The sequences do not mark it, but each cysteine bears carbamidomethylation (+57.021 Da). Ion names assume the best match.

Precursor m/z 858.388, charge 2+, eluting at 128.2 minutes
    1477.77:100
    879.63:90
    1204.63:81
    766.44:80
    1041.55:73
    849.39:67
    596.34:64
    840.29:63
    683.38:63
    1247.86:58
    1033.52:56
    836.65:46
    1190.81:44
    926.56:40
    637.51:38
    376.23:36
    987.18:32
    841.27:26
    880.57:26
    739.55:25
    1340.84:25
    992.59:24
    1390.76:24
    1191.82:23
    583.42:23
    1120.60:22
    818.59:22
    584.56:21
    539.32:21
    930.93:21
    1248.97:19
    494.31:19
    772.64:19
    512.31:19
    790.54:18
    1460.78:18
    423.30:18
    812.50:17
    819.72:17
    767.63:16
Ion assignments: 376.23 [y3 +SNR]; 539.32 [y4 +Y]; 596.34 [y5 +G]; 683.38 [y6 +S]; 812.50 [y7 +E]; 926.56 [y8 +N]; 1041.55 [y9 +D]; 1204.63 [y10 +Y]; 1390.76 [y11 +W]; 1477.77 [y12 +S]; 739.55 [y12(2+)]; 512.31 [b4]; 790.54 [b6 +YD]; 1033.52 [b8 +NE]; 1120.60 [b9 +S]; 1340.84 [b11 +GY]; 1460.78 [y12-NH3]; 494.31 [b4-H2O]; 772.64 [b6-H2O]; 849.39 [parent-H2O(2+)]
Proposed peptide: (+26.02)-VISWYDNESGYSNR (prob. 85%) / other (prob. 15%)
Modified residues: an acetaldehyde adduct on the N-terminus | Cleavages seen: 10 of 13 | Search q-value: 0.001 | From protein: Glyceraldehyde-3-phosphate dehydrogenase 1 (gapA, P09124) | Location: 309-322

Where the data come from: organism=Bacillus subtilis subsp. subtilis str. 168. Sample conditions: strain: 168 trp+; material: cells; extract: trypsin digest; method: LTQ Orbitrap Elite, CID. Protease: trypsin. Frag. method: CID. Fragment m/z values are accurate only to about 0.5.